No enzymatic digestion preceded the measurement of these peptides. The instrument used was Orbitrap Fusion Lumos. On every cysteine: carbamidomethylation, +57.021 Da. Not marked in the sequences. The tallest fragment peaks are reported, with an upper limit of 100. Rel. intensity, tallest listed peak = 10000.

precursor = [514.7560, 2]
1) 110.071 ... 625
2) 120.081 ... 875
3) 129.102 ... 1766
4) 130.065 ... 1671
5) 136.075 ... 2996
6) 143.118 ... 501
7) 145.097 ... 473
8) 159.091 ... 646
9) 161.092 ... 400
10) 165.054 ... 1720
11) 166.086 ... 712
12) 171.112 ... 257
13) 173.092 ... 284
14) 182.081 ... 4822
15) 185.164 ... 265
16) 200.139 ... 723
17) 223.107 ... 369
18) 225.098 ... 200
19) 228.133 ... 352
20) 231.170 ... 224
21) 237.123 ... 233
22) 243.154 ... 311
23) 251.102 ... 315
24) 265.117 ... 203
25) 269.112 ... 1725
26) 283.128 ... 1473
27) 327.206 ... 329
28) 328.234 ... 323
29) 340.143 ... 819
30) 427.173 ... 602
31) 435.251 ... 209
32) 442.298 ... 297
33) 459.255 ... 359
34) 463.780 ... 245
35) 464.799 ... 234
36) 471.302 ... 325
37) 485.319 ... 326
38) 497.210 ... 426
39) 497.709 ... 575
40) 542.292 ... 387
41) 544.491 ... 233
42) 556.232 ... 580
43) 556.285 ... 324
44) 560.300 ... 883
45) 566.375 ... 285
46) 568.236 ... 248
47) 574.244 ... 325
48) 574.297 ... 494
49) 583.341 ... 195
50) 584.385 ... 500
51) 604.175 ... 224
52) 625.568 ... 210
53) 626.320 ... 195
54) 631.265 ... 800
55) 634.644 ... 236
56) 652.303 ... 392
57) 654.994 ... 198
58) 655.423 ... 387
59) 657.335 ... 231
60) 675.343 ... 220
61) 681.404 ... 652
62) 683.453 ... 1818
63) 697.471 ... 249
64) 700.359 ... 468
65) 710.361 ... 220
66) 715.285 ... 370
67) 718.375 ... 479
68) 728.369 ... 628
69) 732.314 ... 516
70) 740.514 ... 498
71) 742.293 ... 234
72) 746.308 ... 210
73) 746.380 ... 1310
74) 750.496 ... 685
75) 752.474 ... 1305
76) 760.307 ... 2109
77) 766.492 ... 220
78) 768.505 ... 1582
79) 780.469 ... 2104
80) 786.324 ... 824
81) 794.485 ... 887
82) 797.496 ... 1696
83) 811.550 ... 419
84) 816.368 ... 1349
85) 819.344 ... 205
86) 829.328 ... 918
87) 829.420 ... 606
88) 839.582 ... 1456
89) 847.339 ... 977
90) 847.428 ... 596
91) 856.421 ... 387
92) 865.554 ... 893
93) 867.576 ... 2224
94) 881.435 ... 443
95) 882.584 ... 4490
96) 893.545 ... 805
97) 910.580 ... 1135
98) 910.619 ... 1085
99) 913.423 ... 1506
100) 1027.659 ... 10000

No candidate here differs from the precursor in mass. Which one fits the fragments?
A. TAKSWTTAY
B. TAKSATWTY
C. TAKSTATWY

Best fit: B

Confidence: very strong
Identified fragments: [(182.08, "y_1"), (283.13, "y_2"), (856.42, "y_7"), (173.09, "b_2"), (459.26, "b_5"), (560.30, "b_6"), (746.38, "b_7"), (847.43, "b_8"), (265.12, "y_2-H2O"), (542.29, "b_6-H2O"), (728.37, "b_7-H2O"), (829.42, "b_8-H2O"), (145.10, "a_2"), (136.08, "imm(Y)"), (159.09, "imm(W)")]